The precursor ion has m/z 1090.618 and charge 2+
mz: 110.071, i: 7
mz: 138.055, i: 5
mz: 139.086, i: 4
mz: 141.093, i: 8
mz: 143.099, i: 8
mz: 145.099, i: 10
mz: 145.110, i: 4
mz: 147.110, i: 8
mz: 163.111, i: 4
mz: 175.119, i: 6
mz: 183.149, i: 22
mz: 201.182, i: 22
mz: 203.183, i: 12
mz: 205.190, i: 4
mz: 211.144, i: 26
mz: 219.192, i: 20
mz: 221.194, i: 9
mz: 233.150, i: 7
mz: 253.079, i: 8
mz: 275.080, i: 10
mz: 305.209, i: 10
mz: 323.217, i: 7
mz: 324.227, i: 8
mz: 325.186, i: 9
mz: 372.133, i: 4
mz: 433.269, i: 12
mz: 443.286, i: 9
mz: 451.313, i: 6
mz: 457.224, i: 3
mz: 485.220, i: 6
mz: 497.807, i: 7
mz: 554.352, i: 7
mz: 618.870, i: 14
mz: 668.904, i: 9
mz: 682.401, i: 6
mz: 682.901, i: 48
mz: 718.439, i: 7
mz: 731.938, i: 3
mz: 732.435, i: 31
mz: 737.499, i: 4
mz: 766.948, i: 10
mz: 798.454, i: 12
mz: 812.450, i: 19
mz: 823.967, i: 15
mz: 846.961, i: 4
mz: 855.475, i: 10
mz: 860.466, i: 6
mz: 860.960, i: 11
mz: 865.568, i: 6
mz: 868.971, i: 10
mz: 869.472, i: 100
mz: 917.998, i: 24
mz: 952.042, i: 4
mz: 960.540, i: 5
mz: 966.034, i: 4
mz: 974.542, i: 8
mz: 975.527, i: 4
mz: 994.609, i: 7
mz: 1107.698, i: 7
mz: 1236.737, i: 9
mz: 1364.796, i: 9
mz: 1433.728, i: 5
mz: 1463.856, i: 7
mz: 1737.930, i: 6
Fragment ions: 233.15 (y2) | 443.29 (y4) | 433.27 (b1) | 865.57 (b2) | 994.61 (b3) | 1107.70 (b4) | 1236.74 (b5) | 1364.80 (b6) | 682.90 (b6^2+) | 1463.86 (b7) | 732.44 (b7^2+) | 812.45 (b8^2+) | 1737.93 (b9) | 869.47 (b9^2+) | 918.00 (b10^2+) | 974.54 (b11^2+) | 860.47 (b9-H2O^2+) | 860.96 (b9-NH3^2+) | 966.03 (b11-NH3^2+) | 183.15 (internal PI-CO) | 211.14 (internal PI) | 275.08 (internal C(+57.02)N) | 324.23 (internal PII) | 325.19 (internal NPI) | 372.13 (internal C(+57.02)NP) | 485.22 (internal C(+57.02)NPI)
Candidate peptides:
1. (+304.21)-QK(+304.21)EIEQVC(+57.02)NPIIT - secure, 99%
Mods: an iTRAQ 8-plex tag on the N-terminus, an iTRAQ 8-plex tag on K2 and carbamidomethylation on C8
Calculated monoisotopic mass: 2179.2132 Da
Explained intensity: 58%
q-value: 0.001
Neutral mass: 2179.221 Da

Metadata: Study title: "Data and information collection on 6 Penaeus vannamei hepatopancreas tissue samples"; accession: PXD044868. The sample material stems from Penaeus vannamei. The enzyme used for digestion was trypsin. Recorded on Q Exactive HF.